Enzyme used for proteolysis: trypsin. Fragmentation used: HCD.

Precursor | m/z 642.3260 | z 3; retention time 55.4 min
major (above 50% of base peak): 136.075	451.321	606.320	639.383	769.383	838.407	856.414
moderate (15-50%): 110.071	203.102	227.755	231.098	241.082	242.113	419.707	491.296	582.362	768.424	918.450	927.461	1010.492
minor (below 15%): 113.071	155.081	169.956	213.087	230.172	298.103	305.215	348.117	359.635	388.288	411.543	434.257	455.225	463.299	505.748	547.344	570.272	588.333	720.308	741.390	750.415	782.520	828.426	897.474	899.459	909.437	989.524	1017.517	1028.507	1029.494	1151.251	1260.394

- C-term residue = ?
  The residue is lysine (K).

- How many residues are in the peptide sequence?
  It contains 11 residues.

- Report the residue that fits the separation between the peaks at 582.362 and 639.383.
  With a residue mass of 57.021, glycine (G) matches the gap of 57.021.

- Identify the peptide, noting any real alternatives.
  [TMTpro]-WDYSATEEGMK[TMTpro] (99%)

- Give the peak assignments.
  451.321,y1 +K[TMTpro]
582.362,y2 +M
639.383,y3 +G
768.424,y4 +E
897.474,y5 +E
491.296,b1 +[TMTpro]-W
606.320,b2 +D
769.383,b3 +Y
856.414,b4 +S
927.461,b5 +A
1028.507,b6 +T
750.415,y4-H2O
838.407,b4-H2O
909.437,b5-H2O
1010.492,b6-H2O
463.299,a1
741.390,a3
828.426,a4
899.459,a5
203.102,TE-CO internal
213.087,TE-H2O internal
231.098,TE internal
136.075,imm. Y
305.215,whole tag

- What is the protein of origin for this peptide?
  Lariat debranching enzyme (DBR1, Q9UK59), residues 315 to 325.

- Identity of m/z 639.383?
  m/z 639.383, ion y3, the last 3 residues (GMK), charge 1+.